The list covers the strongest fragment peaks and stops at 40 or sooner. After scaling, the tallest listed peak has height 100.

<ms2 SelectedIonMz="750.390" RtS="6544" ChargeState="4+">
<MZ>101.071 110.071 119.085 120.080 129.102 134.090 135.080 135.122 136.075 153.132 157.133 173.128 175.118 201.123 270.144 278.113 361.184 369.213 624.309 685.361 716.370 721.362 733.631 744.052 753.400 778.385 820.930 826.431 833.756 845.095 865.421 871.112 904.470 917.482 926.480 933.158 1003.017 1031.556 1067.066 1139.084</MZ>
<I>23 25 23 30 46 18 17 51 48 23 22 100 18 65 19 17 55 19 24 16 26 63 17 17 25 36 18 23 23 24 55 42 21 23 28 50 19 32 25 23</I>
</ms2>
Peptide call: SLSVLSPRQPAQNRESTPLASGPSSFQR isolated at M+1
Estimated probability: 90%
Theoretical neutral mass: 2996.5428 Da
Bond coverage: 9 of 27
From protein: Smoothelin (SMTN, P53814)
Position in protein: 299-326
Order not shown by the fragments: S1-L2, S3-V4, L5-T17, P18-L19, S24-Q27
Fragment annotation: y1 at 175.118, y5 at 624.309, y6 at 721.362, y6 2+ at 361.184, y7 at 778.385, y8 at 865.421, y24 3+ at 871.112, y26 3+ at 933.158, b2 at 201.123, b17 2+ at 926.480, b19 2+ at 1031.556, b20 2+ at 1067.066, b22 2+ at 1139.084, b3-H2O at 270.144, b4-H2O at 369.213, b17-H2O 2+ at 917.482, a2 at 173.128, imm(Q) at 101.071, imm(F) at 120.080

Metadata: Organism: Homo sapiens. Protein cleavage by trypsin. Fragmentation type: HCD.